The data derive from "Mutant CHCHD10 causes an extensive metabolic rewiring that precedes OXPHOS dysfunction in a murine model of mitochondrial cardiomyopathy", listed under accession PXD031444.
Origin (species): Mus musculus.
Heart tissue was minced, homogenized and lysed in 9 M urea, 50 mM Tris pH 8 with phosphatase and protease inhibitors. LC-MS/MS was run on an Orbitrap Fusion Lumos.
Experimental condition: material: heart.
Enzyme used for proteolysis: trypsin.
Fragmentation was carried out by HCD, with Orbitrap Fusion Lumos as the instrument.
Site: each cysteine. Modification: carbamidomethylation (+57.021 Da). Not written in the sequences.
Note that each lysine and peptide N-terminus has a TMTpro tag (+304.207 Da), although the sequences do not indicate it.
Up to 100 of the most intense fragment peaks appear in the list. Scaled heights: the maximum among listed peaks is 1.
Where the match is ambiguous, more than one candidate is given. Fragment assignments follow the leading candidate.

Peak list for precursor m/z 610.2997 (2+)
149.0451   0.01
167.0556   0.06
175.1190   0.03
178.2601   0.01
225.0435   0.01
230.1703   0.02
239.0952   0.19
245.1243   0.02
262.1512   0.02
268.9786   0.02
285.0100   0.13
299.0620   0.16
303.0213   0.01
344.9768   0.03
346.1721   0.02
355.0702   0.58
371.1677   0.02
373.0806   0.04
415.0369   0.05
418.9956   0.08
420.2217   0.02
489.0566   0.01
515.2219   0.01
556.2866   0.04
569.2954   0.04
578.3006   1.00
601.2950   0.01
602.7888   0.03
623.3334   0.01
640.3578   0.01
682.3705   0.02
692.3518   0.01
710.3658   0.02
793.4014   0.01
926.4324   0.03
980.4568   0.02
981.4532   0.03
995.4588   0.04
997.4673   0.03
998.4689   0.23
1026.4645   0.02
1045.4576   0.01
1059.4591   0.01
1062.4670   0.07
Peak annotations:
y1 175.1190
y2-NH3 245.1243
y2 262.1512
y3-NH3 346.1721
precursor-CH4SO++ 578.3006
precursor-H2O++ 601.2950
b4 623.3334
a5 682.3705
b5-H2O 692.3518
b5 710.3658
b6-CH4SO 793.4014
Likeliest peptide: GSSSSM[Oxidation]TSR
Chance of being right: 0.90
PTMs: oxidation on M6
Theoretical neutral mass: 1218.5835 Da
Precursor error: +1.1 ppm
Share of listed intensity explained: 36%
Backbone bonds with an ion: 4 of 8
Protein: Desmin (Des, P31001)
Measured neutral mass: 1218.585 Da
Stretches of unproven order: G1-S4, M6-T7